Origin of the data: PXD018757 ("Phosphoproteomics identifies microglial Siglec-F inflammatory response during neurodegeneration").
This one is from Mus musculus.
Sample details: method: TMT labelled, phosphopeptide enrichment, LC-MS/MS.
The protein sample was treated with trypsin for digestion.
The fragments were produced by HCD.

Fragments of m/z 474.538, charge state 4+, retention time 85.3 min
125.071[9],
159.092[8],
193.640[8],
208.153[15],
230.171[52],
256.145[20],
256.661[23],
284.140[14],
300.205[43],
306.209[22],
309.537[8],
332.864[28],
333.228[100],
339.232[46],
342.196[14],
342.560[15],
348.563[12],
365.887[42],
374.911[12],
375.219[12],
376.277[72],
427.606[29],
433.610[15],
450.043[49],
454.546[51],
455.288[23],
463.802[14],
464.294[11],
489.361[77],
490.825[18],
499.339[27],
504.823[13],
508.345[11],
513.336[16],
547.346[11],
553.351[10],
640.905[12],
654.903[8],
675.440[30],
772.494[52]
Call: (+229.16)-RGS(+79.97)GK(+229.16)VPWLK(+229.16) (confidence 99%)
Elemental formula: C76[13C]12H147N19[15N]3O21P; Taxon: Mus musculus
Fragment ions:
| m/z | ion |
|---|---|
| 376.277 | y1 +K(+229.16) |
| 489.361 | y2 +L |
| 675.440 | y3 +W |
| 772.494 | y4 +P |
| 193.640 | b1++ +(+229.16)-R |
| 342.196 | b5+++ |
| 375.219 | b6+++ +V |
| 256.661 | b3-H3PO4++ |
| 463.802 | b5-H3PO4++ |
| 513.336 | b6-H3PO4++ |
| 654.903 | b8-H3PO4++ |
| 450.043 | p-H3PO4++++ |
| 159.092 | imm. W |
| 230.171 | cleaved tag |